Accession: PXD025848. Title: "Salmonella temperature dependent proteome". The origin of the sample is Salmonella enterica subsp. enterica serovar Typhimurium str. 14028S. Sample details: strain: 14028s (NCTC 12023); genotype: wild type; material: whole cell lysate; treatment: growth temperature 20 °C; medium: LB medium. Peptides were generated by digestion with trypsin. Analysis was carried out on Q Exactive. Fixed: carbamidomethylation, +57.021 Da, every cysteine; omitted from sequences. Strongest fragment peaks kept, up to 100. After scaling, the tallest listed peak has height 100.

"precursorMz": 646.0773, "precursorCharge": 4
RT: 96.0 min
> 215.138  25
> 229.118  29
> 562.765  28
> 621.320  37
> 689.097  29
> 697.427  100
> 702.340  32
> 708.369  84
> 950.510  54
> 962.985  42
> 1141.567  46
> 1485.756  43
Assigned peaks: 1141.567 is y10, 702.340 is y12++ +YV, 708.369 is b7, 950.510 is b9 +IE, 562.765 is y10-NH3++, 229.118 is internal-EV
Candidate peptides:
#1 LHALESGIEVEYVQETVEEHAAK [60%]
Measured neutral mass: 2580.280 Da